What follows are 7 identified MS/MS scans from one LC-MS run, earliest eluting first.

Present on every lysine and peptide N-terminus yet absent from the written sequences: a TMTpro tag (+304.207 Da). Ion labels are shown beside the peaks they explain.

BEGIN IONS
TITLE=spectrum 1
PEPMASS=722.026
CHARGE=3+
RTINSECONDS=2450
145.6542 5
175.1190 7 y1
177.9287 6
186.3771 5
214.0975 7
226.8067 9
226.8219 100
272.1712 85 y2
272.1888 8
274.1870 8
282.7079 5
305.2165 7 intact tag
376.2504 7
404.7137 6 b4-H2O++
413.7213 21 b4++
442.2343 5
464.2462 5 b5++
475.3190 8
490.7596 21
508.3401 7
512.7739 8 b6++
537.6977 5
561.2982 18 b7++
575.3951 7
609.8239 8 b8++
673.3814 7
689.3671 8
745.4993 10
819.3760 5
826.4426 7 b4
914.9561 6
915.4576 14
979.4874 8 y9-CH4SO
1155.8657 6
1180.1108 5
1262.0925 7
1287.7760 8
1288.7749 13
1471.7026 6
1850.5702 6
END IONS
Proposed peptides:
* RSYDTPPPPM(+15.99)EVSDPR - 90%
Monoisotopic mass: 2163.0591 Da

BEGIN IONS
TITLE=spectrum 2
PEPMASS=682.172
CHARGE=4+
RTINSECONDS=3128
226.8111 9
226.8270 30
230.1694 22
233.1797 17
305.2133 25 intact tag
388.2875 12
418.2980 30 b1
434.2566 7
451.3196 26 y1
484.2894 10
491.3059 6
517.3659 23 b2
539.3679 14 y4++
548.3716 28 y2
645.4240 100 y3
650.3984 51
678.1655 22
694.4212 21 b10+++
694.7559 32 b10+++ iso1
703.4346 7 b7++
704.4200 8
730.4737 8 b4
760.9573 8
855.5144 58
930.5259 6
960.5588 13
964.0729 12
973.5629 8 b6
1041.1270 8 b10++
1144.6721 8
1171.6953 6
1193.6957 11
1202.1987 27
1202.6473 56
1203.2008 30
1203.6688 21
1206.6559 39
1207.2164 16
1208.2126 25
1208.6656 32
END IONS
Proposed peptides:
* LVVNNEKNEKPPK - 99%
Monoisotopic mass: 2724.6644 Da

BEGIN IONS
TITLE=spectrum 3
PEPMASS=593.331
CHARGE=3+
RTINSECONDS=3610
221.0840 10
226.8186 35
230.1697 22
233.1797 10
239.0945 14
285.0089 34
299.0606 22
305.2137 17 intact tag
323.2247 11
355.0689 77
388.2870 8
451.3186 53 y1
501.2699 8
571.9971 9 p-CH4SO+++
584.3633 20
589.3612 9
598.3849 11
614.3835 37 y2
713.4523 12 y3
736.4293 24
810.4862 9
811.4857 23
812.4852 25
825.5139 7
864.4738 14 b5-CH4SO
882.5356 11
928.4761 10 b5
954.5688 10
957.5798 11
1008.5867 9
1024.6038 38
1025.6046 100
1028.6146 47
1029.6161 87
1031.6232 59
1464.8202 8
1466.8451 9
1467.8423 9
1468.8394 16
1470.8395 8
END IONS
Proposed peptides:
* M(+15.99)IEFSHVYK - 90%
Monoisotopic mass: 1776.9730 Da

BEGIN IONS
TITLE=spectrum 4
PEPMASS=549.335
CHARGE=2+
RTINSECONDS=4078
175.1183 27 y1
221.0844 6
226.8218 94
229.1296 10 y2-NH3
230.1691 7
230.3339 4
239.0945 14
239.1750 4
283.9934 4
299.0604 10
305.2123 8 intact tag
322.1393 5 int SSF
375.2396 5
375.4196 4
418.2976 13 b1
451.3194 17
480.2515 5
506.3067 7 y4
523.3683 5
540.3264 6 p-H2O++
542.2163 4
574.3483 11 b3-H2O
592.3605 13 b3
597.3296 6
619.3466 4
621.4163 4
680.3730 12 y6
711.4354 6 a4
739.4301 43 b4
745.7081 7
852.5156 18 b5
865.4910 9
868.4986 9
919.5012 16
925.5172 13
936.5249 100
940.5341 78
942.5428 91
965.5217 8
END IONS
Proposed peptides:
* LSSFIAR - 95%
Monoisotopic mass: 1096.6565 Da

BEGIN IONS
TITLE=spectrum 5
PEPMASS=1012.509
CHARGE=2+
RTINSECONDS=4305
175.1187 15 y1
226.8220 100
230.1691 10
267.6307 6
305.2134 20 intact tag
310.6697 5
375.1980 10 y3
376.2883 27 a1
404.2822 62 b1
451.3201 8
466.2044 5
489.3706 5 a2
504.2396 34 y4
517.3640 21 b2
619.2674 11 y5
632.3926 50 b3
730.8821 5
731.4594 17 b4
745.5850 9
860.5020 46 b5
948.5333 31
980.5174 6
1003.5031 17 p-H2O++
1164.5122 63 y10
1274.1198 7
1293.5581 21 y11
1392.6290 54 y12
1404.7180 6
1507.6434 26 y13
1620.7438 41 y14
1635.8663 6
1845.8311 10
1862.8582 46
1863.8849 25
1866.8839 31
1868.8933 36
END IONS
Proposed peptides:
* VIDVEPTFAEDEAER - 99%
Monoisotopic mass: 2023.0071 Da

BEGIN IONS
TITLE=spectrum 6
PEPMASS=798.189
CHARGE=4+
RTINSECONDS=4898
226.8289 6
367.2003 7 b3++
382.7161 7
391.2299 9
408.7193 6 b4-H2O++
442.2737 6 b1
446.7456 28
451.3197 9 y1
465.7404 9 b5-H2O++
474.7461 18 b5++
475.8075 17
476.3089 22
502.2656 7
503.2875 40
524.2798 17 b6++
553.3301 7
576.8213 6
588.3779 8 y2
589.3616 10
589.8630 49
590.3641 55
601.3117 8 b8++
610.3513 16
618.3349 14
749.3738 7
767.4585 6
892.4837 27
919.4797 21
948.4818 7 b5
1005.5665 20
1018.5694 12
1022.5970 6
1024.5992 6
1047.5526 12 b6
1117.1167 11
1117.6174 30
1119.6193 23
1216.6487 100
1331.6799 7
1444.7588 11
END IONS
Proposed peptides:
* HYQTNVPGIYAIGDVIAGPM(+15.99)LAHK - 90%
Monoisotopic mass: 3188.7302 Da
Probably co-isolated: KVDIDPTVGLMPFQAR (3+, m/z 799.13): 618.3349 y5; 749.3738 y6; 919.4797 y8; 1216.6487 y11; 1331.6799 y12; 1444.7588 y13

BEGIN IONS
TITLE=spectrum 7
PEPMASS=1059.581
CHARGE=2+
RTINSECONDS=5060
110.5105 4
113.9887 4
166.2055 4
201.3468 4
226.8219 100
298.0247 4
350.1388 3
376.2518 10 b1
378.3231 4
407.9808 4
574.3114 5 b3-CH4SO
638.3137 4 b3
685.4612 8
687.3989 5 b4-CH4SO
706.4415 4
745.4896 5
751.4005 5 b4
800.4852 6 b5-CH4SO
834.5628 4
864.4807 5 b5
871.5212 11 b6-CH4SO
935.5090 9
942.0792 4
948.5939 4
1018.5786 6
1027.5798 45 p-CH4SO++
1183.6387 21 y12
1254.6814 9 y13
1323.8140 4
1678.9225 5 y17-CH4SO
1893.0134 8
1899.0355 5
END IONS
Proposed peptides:
* AM(+15.99)DLLAPGIGEIIGGSQR - 90%
Monoisotopic mass: 2117.1475 Da

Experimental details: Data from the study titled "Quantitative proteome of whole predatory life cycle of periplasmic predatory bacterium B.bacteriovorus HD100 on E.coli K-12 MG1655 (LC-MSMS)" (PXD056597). This one is from Bdellovibrio bacteriovorus HD100. Conditions of this sample: strain: HD100 and K-12 MG1655; material: cell pellet; genotype: wild type; medium: Ca/HEPES buffer. Digest: trypsin. MS/MS acquired on Orbitrap Fusion Lumos.